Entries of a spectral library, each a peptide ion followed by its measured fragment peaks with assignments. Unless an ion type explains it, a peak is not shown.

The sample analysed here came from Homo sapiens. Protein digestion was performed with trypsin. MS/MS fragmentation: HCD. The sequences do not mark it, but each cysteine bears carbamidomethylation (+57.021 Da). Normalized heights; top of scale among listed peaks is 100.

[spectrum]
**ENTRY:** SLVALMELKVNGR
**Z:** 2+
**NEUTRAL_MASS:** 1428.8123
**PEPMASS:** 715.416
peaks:
> (1229.70,18) [y(11)]
> (1130.63,71) [y(10)]
> (1113.62,4) [y(10)-NH3]
> (1084.64,5) [b(10)]
> (1059.60,51) [y(9)]
> (946.51,100) [y(8)]
> (815.47,58) [y(7)]
> (744.40,5) [b(7)]
> (706.41,4) [p-H2O^2]
> (686.43,42) [y(6)]
> (615.36,42) [b(6)]
> (573.35,39) [y(5)]
> (565.82,34) [y(10)^2]
> (530.30,19) [y(9)^2]
> (484.31,17) [b(5)]
> (473.76,16) [y(8)^2]
> (466.30,9) [b(5)-H2O]
> (456.32,9) [a(5)]
> (445.25,32) [y(4)]
> (374.17,4) [internal-LME]
> (371.23,44) [b(4)]
> (353.22,15) [b(4)-H2O]
> (346.18,18) [y(3)]
> (343.23,4) [a(4)]
> (300.19,54) [b(3)]
> (284.20,7) [internal-LVA]
> (232.14,4) [y(2)]
> (201.12,69) [b(2)]
> (175.12,8) [y(1)]
> (173.13,41) [a(2)]
> (171.11,5) [internal-VA]
Confidence: very strong